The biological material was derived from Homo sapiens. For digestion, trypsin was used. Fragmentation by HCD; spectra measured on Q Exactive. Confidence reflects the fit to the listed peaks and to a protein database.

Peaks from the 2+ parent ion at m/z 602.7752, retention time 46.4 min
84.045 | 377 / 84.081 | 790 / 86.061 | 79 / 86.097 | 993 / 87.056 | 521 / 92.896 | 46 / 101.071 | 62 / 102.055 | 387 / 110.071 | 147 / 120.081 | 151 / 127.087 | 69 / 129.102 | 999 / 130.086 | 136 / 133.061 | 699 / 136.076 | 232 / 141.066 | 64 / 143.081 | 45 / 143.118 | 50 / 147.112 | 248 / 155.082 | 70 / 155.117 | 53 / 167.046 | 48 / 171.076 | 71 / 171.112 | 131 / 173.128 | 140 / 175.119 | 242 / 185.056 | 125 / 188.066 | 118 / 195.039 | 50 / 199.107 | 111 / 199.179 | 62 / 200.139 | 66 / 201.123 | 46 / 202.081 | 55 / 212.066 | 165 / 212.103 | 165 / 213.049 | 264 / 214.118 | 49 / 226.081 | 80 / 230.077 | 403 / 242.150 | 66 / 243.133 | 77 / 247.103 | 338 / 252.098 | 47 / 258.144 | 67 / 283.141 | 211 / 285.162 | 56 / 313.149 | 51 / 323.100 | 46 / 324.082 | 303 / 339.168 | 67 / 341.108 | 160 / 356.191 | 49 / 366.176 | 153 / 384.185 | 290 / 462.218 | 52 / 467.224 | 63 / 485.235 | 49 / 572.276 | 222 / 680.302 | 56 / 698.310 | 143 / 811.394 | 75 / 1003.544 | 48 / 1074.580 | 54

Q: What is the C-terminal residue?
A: Asparagine, written N.

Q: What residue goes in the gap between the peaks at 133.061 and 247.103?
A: The peaks are 114.042 apart, matching asparagine (N) with residue mass 114.043.

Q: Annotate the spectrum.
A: 133.061 -> y1+ +N, 247.103 -> y2+ +N, 199.107 -> b2+ +TP, 313.149 -> b3+ +N, 384.185 -> b4+ +A, 485.235 -> b5+ +T, 572.276 -> b6+ +S, 230.077 -> y2-NH3+, 366.176 -> b4-H2O+, 467.224 -> b5-H2O+, 698.310 -> b8-H2O+, 811.394 -> b9-H2O+, 171.112 -> a2+, 356.191 -> a4+, 258.144 -> internal-GSL, 283.141 -> internal-PNA, 84.045 -> immonium E-H2O, 86.097 -> immonium L/I, 87.056 -> immonium N, 102.055 -> immonium E

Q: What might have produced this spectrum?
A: TPNATSGSLENN (confidence 99%)

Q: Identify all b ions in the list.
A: b2, b3, b4, b5 and b6.

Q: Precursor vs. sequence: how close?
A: The expected m/z is 602.7757, making the error -0.8 ppm.

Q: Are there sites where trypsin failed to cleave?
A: Missed sites: 0.